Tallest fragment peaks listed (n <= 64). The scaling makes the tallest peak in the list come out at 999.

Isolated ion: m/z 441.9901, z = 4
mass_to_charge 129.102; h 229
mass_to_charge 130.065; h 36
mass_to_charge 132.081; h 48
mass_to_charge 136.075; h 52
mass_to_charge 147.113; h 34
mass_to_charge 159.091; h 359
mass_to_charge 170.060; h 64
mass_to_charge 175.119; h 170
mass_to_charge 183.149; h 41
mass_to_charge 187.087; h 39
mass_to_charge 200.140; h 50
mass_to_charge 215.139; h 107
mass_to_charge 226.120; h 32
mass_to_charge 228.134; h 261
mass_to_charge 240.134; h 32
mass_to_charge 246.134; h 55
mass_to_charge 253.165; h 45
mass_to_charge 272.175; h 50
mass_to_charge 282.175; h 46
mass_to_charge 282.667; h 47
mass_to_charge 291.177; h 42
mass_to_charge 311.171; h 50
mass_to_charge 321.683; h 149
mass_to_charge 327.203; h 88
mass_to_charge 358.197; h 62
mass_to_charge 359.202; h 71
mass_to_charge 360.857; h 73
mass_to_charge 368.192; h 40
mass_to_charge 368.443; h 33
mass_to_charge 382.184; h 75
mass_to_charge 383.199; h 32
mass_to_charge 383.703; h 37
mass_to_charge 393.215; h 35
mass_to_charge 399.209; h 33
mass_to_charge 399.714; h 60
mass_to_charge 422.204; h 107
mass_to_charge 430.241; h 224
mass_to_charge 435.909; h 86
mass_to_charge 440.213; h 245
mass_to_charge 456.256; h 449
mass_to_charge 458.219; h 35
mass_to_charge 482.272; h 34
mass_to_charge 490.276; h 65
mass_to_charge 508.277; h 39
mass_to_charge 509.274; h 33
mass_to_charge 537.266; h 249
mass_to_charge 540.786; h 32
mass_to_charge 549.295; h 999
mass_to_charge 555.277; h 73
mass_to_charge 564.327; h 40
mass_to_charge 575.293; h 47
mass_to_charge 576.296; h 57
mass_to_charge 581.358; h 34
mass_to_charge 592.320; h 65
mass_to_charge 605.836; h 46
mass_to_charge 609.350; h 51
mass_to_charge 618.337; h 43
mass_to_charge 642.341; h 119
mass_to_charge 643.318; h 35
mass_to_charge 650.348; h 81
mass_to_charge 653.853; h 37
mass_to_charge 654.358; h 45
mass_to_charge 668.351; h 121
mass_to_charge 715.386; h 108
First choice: EAKEPLWIRPDAPSR
Certainty: near certain
Modified residues: none | Molecular formula: C79H125N23O23 | Calculated monoisotopic mass: 1763.9319 Da | Backbone bonds with an ion: 8 of 14 | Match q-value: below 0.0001 | Taxon: Homo sapiens | Order taken from the database: E1-E4, R9-D11, P13-S14
Identified fragments: imm. W 159.091 | y_1 175.119 | int AK 200.140 | b_3-18 311.171 | y_3 359.202 | y_7^2 399.714 | y_4 430.241 | b_4-18 440.213 | y_8^2 456.256 | b_4 458.219 | int IRPD 482.272 | b_5-18 537.266 | y_9-17^2 540.786 | y_9^2 549.295 | b_5 555.277 | y_10^2 605.836 | b_6-18 650.348 | y_11^2 654.358 | b_6 668.351

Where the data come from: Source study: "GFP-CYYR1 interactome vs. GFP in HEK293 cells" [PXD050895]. Material from Homo sapiens was analysed. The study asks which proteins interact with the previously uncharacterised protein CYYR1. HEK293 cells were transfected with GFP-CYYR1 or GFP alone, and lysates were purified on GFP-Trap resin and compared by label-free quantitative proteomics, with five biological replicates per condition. GFP-Trap pull-down from transfected HEK293 lysates, on-bead trypsin/LysC digestion, C18 StageTip desalting; nanoLC (50 cm C18, 91 min gradient) on Q Exactive HF-X, data-dependent top-20 HCD, label-free quantification. The sample: strain: HEK293; material: cell lysate; extract: GFP-Trap affinity pull-down. The sample was digested using trypsin. Run on Q Exactive HF-X, fragmented with HCD.